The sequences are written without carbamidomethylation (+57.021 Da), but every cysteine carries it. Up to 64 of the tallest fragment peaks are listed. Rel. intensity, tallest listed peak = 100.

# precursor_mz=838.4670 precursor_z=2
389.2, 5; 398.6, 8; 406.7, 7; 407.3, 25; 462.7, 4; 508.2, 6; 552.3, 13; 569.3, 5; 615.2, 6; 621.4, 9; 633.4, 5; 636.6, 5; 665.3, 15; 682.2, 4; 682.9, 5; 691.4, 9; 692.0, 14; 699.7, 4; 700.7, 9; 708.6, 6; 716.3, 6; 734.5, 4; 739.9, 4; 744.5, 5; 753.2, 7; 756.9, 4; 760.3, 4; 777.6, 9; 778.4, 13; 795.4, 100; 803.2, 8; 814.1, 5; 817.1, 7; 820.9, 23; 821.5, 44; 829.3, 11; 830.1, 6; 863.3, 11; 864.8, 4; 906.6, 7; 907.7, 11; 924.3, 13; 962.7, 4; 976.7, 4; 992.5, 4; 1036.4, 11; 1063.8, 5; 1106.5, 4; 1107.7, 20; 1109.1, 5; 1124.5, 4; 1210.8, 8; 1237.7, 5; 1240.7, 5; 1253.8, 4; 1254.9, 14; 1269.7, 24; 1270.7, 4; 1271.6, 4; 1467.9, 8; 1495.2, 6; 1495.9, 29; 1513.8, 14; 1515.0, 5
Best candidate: YLQFAEELIR[Label:13C(6)]PER[Label:13C(6)] [0.99]
Elemental formula: C64[13C]12H118N20O22
Theoretical neutral mass: 1674.9132 Da
Explained intensity: 51%
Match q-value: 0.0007
Protein's organism: Mus musculus
Neutral mass: 1674.919 Da
Order taken from the database: A5-E6, P11-E12
Annotation:
- 795.4: y6
- 1495.9: b12
- 407.3: y3
- 1269.7: b10
- 1107.7: b9
- 665.3: y5-NH3
- 552.3: b4
- 778.4: y6-NH3
- 924.3: y7
- 863.3: b7-H2O
- 829.3: prec-H2O^2
- 700.7: y11^2
- 691.4: y11-H2O^2
- 777.6: y6-H2O
- 906.6: y7-H2O
- 636.6: y10^2
- 569.3: y4
- 1253.8: y10-H2O
- 1124.5: y9
- 1270.7: b10 isotope
- 756.9: y12^2

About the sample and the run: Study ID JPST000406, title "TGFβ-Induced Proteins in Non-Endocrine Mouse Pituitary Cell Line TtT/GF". Sampled organism(s): Mus musculus. The sample: strain: TtT/GF; material: cultured cells; silac mix: vehicle (light) and SB431542 TGFβ receptor I inhibitor (heavy); fraction: fraction 5. Proteins were digested with trypsin. Analysis was carried out on LTQ Orbitrap. Low-resolution MS/MS; allow 0.5 m/z on fragment masses.